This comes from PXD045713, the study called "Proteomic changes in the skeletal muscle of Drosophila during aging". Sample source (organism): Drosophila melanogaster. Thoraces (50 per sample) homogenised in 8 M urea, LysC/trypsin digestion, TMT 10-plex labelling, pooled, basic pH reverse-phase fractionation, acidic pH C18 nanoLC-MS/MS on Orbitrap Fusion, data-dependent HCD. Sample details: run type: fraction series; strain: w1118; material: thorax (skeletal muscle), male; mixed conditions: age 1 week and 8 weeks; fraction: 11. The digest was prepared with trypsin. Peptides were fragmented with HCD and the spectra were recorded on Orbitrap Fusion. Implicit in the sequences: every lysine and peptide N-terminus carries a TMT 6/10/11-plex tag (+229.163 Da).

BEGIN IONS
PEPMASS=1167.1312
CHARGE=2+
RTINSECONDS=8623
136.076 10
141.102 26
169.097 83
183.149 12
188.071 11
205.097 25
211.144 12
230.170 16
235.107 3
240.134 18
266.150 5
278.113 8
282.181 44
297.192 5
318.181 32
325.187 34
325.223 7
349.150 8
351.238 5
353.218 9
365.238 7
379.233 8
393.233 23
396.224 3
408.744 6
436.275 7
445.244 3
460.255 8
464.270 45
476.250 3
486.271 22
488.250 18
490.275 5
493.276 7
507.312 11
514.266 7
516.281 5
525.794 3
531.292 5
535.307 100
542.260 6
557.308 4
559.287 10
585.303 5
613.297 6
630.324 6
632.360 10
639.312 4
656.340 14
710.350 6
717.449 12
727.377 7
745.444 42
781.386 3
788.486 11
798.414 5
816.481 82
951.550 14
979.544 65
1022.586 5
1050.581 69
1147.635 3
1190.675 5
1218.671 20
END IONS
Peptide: YAAPLAYAPAPLNYAAPALW
Probability: 99%
Modifications: only the fixed ones
Monoisotopic mass: 2332.2459 Da
Mass error: +0.8 ppm
Intensity explained: 90%
Protein: Uncharacterized protein (Dmel\CG14095, Q9VVZ4)
Protein positions: 143-162
Measured neutral mass: 2332.248 Da
Peak assignments: 136.076 is Imm-Y, 141.102 is internal AP-CO, 169.097 is internal AP, 183.149 is internal PL-CO, 205.097 is y1, 211.144 is internal PL, 230.170 is intact tag, 235.107 is internal AY, 240.134 is internal AAP, 266.150 is internal PAP, 278.113 is internal NY, 282.181 is internal APL, 318.181 is y2, 325.187 is internal PLN, 349.150 is internal NYA, 353.218 is internal AAPL, 365.238 is a1, 379.233 is internal PAPL, 393.233 is b1, 396.224 is internal APLN, 436.275 is a2, 445.244 is internal PLAY, 464.270 is b2, 486.271 is y4, 488.250 is internal PLNY, 493.276 is internal PAPLN, 507.312 is a3, 516.281 is internal PLAYA, 535.307 is b3, 557.308 is y5, 559.287 is internal PLNYA, 630.324 is internal PLNYAA, 632.360 is b4, 656.340 is internal PAPLNY, 717.449 is a5, 745.444 is b5, 788.486 is a6, 816.481 is b6, 951.550 is a7, 979.544 is b7, 1022.586 is a8, 1050.581 is b8, 1147.635 is b9, 1190.675 is a10, 1218.671 is b10